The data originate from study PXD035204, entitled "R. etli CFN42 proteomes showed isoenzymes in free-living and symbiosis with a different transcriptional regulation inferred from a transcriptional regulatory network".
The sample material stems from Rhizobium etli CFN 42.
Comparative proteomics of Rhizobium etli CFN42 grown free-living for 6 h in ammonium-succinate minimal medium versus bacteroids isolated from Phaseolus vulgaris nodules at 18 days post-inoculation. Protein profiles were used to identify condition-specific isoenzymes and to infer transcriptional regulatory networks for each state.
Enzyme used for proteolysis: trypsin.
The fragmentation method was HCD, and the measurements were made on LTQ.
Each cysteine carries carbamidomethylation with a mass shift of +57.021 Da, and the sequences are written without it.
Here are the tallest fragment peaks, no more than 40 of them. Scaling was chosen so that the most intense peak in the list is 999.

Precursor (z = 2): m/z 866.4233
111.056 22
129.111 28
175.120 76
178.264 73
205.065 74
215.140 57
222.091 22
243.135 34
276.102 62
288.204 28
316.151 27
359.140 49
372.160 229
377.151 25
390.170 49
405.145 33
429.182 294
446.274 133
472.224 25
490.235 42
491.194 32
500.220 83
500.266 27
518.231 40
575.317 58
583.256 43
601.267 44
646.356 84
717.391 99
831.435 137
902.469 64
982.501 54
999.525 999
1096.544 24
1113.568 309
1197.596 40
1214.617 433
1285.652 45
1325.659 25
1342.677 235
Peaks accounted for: {"175.120": "y_1", "288.204": "y_2", "446.274": "y_4", "575.317": "y_5", "646.356": "y_6", "717.391": "y_7", "831.435": "y_8", "902.469": "y_9", "999.525": "y_10", "500.266": "y_10++", "1113.568": "y_11", "1214.617": "y_12", "1285.652": "y_13", "1342.677": "y_14", "243.135": "b_2", "390.170": "b_3", "518.231": "b_5", "982.501": "y_10-NH3", "1096.544": "y_11-NH3", "1197.596": "y_12-NH3", "1325.659": "y_14-NH3", "372.160": "b_3-H2O", "429.182": "b_4-H2O", "500.220": "b_5-H2O", "601.267": "b_6-H2O", "215.140": "a_2", "490.235": "a_5", "205.065": "int. M(+15.99)G", "276.102": "int. M(+15.99)GA", "377.151": "int. M(+15.99)GAT"}
Best match: EIM(+15.99)GATNPANAAEGTIR
Match probability: 99%
PTMs: oxidation on M3 | Chemical formula: C70H118N22O27S | Precursor mass error: +3.6 ppm | Bonds covered: 14 of 16 | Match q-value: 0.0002 | Taxon: Rhizobium etli | Measured neutral mass: 1730.832 Da | Stretches of unproven order: E1-I2, G14-T15